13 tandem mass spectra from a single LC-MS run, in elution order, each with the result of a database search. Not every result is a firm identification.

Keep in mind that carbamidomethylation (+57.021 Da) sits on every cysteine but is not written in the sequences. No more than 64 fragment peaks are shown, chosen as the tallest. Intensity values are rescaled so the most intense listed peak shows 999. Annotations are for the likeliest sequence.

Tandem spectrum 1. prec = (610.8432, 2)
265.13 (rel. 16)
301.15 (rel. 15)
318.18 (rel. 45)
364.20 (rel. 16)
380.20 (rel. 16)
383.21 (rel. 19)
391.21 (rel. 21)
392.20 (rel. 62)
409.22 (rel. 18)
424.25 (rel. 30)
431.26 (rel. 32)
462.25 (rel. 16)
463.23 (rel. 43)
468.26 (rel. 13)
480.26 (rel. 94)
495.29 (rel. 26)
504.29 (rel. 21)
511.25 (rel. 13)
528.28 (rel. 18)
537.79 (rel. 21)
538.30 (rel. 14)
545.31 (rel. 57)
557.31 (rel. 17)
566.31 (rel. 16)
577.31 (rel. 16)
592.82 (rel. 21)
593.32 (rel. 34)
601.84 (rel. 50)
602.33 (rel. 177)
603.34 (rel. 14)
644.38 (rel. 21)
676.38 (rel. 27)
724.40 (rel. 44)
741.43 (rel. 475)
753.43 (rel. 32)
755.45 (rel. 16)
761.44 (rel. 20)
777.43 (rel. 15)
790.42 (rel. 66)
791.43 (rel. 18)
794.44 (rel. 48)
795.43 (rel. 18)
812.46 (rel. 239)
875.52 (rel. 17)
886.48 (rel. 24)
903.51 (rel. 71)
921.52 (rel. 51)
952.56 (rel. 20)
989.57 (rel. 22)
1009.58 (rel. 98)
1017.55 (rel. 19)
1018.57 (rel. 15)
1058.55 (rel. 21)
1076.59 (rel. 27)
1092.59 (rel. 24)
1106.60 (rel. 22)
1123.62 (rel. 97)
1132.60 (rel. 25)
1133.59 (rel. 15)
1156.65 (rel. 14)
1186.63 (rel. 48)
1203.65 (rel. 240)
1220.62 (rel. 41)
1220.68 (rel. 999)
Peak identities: nothing assigned
Proposed sequence: not identified

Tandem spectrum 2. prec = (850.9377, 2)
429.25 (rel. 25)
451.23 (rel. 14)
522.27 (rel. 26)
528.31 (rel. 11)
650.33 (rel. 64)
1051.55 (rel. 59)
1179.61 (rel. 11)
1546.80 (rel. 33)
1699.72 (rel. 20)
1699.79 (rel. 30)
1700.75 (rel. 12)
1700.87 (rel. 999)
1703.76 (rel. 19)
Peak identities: nothing assigned
Proposed sequence: unassigned

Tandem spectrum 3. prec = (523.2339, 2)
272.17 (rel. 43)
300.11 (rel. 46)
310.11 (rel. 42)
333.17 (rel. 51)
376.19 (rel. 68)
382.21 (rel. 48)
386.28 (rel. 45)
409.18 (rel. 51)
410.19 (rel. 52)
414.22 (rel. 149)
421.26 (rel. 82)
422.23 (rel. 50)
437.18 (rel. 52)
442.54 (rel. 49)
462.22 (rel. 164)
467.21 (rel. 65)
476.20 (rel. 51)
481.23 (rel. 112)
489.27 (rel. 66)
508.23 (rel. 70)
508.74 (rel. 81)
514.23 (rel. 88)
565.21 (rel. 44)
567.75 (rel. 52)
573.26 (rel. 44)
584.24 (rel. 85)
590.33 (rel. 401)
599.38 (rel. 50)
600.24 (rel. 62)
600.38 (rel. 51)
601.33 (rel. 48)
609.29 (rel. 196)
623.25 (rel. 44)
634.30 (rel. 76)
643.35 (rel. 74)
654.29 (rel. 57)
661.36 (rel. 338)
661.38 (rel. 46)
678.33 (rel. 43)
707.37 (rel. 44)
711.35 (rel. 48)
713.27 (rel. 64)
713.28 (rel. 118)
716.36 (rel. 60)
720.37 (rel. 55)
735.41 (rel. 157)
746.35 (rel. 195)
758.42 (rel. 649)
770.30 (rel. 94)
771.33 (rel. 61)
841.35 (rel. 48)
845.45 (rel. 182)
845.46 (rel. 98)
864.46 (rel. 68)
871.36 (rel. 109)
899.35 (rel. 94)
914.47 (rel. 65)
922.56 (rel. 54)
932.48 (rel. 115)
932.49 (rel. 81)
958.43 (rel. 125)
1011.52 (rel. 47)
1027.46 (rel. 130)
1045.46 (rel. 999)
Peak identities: nothing assigned
Proposed sequence: not identified
Some peaks fit a peptide that may have been co-isolated: LSSPATLNSR [z=2] - y3 376.19, y5 590.33, y6 661.36, y7 758.42, y8 845.45, y9 932.48

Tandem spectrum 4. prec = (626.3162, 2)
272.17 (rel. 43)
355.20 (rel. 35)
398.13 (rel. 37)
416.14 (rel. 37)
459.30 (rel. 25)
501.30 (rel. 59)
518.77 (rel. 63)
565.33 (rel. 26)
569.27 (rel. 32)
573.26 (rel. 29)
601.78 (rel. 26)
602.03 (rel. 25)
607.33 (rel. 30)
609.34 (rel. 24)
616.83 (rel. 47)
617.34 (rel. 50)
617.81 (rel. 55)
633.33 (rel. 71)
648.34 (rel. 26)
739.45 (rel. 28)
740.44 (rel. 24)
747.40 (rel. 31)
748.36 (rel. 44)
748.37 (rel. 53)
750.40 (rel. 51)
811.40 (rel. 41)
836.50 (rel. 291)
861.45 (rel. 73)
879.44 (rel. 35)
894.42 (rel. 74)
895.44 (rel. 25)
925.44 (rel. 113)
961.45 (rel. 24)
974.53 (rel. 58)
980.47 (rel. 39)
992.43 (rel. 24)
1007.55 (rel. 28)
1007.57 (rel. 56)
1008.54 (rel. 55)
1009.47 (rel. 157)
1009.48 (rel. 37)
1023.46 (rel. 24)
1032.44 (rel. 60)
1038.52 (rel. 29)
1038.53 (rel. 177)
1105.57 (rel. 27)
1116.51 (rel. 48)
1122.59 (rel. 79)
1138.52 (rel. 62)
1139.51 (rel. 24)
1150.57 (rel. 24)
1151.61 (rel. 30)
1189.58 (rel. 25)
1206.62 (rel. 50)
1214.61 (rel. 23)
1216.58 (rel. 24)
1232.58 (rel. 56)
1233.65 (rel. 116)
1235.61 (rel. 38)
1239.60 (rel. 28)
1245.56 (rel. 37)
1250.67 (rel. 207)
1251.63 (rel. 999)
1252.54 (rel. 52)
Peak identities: nothing assigned
Proposed sequence: unassigned

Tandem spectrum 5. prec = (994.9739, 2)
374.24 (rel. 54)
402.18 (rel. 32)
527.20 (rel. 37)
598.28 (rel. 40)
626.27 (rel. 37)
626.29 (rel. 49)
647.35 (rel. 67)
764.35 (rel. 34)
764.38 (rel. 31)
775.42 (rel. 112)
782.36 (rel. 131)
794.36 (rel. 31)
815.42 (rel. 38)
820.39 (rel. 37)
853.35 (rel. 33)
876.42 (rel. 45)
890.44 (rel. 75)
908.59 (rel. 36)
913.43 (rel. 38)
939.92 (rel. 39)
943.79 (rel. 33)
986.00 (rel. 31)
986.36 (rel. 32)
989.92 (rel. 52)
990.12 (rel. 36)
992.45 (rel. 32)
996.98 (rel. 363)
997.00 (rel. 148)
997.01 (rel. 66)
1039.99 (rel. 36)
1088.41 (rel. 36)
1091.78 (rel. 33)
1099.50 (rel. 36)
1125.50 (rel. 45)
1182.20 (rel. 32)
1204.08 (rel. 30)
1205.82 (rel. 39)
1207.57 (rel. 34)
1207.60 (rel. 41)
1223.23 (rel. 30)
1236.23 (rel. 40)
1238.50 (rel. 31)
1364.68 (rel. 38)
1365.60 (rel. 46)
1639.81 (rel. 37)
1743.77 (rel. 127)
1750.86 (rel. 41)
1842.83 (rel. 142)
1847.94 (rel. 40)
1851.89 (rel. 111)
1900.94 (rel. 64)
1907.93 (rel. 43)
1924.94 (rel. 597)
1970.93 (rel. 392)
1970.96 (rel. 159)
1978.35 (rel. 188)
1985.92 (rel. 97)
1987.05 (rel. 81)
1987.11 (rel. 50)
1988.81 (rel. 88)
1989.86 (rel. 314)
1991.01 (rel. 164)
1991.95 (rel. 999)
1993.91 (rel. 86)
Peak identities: nothing assigned
Proposed sequence: none found

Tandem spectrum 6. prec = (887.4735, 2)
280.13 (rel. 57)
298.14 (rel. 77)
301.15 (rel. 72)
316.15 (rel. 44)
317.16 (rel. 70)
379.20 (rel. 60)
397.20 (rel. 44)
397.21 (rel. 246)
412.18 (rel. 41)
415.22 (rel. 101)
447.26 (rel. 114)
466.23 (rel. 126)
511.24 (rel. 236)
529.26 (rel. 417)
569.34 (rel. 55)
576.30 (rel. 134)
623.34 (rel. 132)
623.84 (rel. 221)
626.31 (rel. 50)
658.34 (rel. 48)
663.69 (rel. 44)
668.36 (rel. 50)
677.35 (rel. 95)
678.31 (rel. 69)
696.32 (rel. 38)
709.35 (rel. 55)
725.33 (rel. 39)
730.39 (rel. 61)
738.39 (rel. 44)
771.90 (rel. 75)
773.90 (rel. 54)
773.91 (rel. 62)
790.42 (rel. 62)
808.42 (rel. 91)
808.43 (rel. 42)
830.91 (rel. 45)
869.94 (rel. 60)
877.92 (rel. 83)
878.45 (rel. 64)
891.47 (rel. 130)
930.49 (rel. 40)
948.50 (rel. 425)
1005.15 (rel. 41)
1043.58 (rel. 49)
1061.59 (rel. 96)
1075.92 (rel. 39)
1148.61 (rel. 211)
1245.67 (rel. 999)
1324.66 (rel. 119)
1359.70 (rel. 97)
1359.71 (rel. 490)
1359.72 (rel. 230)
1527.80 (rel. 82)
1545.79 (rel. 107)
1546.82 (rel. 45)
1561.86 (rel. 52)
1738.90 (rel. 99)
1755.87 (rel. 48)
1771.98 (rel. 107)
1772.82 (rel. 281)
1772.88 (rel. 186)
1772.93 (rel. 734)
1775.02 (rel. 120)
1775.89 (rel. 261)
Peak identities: nothing assigned
Proposed sequence: none found

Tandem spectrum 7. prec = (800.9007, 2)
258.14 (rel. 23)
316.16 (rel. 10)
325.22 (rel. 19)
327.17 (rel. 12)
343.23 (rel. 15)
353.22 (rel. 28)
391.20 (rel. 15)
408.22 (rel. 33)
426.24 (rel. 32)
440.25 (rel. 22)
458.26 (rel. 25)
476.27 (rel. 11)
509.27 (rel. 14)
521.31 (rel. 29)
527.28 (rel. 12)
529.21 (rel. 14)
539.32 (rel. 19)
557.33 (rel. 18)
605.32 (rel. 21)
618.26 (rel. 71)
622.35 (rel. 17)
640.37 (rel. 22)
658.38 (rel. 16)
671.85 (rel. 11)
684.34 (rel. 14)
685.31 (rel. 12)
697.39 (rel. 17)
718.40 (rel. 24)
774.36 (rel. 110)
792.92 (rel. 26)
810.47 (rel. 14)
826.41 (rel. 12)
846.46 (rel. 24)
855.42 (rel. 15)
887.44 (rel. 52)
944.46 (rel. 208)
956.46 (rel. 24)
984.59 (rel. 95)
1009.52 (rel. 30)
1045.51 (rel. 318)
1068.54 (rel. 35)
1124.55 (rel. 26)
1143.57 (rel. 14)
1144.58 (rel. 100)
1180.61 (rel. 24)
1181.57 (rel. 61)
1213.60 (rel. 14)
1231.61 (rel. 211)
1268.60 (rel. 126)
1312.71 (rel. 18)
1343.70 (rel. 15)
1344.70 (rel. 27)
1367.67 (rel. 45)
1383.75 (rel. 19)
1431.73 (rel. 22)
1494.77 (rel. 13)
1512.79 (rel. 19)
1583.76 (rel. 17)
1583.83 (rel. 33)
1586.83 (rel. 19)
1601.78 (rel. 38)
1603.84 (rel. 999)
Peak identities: nothing assigned
Proposed sequence: unknown

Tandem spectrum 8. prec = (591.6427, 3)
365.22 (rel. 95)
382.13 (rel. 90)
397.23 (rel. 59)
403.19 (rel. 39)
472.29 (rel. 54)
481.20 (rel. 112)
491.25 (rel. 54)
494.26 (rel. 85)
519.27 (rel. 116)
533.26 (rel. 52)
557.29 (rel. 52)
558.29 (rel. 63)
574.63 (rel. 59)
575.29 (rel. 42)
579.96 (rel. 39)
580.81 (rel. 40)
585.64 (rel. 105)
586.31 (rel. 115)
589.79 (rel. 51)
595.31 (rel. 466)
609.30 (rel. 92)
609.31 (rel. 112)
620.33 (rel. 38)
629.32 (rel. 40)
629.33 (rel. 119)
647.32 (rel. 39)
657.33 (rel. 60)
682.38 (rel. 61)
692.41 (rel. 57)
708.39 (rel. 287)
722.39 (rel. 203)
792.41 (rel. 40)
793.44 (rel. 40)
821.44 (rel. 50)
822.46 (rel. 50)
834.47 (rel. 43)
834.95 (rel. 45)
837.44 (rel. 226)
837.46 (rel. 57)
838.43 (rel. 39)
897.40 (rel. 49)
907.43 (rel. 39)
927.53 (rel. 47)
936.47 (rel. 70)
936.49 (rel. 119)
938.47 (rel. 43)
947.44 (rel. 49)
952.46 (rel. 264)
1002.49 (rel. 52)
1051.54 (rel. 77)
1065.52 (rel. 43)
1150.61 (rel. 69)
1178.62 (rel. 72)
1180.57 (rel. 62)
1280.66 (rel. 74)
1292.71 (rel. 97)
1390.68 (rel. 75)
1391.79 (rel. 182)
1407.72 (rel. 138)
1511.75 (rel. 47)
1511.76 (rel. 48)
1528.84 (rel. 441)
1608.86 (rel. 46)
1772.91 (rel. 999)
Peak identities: nothing assigned
Proposed sequence: no confident match

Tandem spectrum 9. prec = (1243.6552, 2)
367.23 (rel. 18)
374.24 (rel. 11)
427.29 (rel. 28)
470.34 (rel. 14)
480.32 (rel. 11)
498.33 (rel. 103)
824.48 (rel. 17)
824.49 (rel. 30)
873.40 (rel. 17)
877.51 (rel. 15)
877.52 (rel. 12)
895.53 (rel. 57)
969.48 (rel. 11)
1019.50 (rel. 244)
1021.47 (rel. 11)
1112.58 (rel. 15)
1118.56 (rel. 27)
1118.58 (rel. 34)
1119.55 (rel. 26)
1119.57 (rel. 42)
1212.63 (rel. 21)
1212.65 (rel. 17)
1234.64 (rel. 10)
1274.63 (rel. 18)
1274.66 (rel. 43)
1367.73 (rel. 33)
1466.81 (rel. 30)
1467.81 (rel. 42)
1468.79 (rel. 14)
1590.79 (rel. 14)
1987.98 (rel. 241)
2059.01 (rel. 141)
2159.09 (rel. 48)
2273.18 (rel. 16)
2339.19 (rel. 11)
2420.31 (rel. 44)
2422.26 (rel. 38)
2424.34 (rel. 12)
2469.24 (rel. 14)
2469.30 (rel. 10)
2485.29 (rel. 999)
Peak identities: nothing assigned
Proposed sequence: unassigned
Some peaks fit a peptide that may have been co-isolated: TLIVAPQTAGCVGVVPM(ox)QCLQVK [z=2] - y3 374.24, b4 427.29, b9 895.53, y8 1019.50, b11 1112.58, y9 1118.56, y11 1274.66, b14 1367.73, b15 1466.81, y18 1987.98, y19 2059.01, b22 2339.19

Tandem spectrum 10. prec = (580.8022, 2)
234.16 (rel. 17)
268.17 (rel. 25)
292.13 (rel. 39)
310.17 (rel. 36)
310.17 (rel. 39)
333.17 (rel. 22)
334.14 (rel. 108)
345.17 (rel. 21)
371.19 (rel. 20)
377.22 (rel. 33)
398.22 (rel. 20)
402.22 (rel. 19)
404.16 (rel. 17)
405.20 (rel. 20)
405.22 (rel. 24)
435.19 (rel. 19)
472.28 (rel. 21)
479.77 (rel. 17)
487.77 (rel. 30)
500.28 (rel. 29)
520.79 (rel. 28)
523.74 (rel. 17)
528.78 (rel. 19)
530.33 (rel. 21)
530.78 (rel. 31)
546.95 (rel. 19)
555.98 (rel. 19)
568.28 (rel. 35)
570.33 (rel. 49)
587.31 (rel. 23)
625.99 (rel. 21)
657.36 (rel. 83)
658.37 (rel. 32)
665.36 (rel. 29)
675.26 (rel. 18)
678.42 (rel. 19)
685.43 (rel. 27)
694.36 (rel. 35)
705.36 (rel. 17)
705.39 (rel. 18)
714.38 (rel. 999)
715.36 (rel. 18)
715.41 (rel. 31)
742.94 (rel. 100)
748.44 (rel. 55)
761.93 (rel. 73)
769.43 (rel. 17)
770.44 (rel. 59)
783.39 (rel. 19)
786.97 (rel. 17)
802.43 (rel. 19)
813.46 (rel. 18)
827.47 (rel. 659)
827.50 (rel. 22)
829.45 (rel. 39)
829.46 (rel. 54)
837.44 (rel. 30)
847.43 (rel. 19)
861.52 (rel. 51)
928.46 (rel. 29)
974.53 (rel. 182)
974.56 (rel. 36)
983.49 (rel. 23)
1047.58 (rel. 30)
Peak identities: nothing assigned
Proposed sequence: no peptide assigned

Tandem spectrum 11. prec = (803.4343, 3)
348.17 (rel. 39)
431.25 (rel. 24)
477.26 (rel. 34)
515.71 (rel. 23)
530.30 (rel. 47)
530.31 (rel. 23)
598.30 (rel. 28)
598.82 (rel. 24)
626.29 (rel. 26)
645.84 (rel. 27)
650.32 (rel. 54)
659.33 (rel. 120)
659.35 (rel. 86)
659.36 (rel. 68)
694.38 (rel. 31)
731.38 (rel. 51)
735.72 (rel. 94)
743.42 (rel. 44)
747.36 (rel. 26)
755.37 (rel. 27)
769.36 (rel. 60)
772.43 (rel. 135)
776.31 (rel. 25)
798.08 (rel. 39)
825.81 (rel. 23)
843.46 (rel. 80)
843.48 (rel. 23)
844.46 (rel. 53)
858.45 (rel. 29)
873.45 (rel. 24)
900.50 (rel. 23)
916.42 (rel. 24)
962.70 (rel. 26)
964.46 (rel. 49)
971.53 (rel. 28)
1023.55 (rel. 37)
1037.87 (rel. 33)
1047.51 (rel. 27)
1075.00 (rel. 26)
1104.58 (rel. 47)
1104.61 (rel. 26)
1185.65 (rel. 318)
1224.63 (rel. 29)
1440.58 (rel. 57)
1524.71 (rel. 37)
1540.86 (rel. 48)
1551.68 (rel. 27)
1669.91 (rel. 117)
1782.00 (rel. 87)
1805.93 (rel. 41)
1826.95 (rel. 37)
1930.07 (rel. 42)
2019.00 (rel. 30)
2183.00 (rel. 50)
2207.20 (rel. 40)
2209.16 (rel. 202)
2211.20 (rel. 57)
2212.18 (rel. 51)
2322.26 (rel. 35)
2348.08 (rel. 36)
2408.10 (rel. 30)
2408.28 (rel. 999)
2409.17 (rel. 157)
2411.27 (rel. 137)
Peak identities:
y10: 1185.65
y13: 1540.86
y14: 1669.91
y16: 1930.07
y18²⁺: 1104.58
b5: 626.29
b15: 1805.93
y7-NH3: 843.46
p: 2408.28
Proposed sequence: SLYDFIENKIPLDKEVSLER (75%)
Probable co-eluting peptide: GFGFIEMNDDEGQQAIEALNGR [z=3] - y5 530.31, y6 659.35, y7 772.43, y9 971.53, b13 1440.58

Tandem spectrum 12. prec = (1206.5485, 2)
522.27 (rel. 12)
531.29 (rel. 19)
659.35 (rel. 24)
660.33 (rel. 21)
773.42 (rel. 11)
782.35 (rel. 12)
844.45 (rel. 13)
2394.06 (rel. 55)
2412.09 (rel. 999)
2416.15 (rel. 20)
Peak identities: nothing assigned
Proposed sequence: not identified

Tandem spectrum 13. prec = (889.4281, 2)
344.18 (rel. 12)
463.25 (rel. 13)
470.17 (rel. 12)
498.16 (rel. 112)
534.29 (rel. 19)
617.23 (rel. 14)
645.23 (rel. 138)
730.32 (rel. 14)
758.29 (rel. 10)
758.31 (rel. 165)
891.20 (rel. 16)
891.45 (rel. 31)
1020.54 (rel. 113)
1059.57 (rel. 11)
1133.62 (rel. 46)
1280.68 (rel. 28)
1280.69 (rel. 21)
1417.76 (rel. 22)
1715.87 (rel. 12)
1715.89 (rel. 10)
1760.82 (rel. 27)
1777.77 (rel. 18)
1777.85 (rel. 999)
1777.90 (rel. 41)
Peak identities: nothing assigned
Proposed sequence: not identified

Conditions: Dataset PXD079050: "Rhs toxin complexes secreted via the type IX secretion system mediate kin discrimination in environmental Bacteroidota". Taxon: Chryseobacterium nematophagum. Sample conditions: material: culture supernatant (secreted proteins); time: overnight culture; extract: TCA precipitation. Cleaved with trypsin. Which instrument? timsTOF HT.